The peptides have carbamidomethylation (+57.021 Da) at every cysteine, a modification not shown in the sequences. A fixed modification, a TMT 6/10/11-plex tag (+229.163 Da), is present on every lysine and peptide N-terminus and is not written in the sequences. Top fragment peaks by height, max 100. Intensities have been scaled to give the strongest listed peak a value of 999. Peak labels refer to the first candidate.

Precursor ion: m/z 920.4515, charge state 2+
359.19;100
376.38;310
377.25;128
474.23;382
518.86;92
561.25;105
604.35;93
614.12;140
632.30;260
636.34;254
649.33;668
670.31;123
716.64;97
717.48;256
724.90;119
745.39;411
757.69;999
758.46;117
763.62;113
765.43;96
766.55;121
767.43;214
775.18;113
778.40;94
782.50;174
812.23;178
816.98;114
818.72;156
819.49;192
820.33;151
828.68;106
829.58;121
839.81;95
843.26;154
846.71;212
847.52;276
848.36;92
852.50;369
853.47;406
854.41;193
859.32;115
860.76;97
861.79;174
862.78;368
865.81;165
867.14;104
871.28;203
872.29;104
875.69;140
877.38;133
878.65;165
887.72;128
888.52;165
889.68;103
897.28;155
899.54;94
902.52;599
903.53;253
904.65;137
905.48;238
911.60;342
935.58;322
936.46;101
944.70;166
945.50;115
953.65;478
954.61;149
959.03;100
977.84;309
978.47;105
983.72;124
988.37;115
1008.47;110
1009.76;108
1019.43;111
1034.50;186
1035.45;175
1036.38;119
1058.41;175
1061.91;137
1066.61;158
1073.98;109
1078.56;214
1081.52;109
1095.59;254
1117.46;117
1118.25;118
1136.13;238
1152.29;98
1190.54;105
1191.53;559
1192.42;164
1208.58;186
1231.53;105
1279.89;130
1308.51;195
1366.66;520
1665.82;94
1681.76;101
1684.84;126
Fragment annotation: 376.38 y1 +K, 649.33 y3 +IC, 935.58 y7, 1095.59 y8 +C, 1208.58 y9 +L, 1366.66 y11 +SA, 359.19 b1 +E, 474.23 b2 +D, 561.25 b3 +S, 632.30 b4 +A, 745.39 b5 +L, 905.48 b6 +C, 1019.43 b8 +GG, 1191.53 b10 +GD, 1058.41 b9-H2O, 604.35 a4, 717.48 a5, 911.60 p-H2O++, 936.46 y7 isotope, 1192.42 b10 isotope
Top hit: EDSALCGGGDICK
Match confidence: almost certain
Other possibilities: nothing close
PTMs: only the fixed ones
Bond coverage: 9 of 12
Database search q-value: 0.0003

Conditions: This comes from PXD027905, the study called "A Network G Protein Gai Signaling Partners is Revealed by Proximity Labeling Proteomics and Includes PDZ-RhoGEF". Species: Homo sapiens. The protease here was trypsin. Setup: Orbitrap Fusion, CID. Fragment m/z values are accurate only to about 0.5.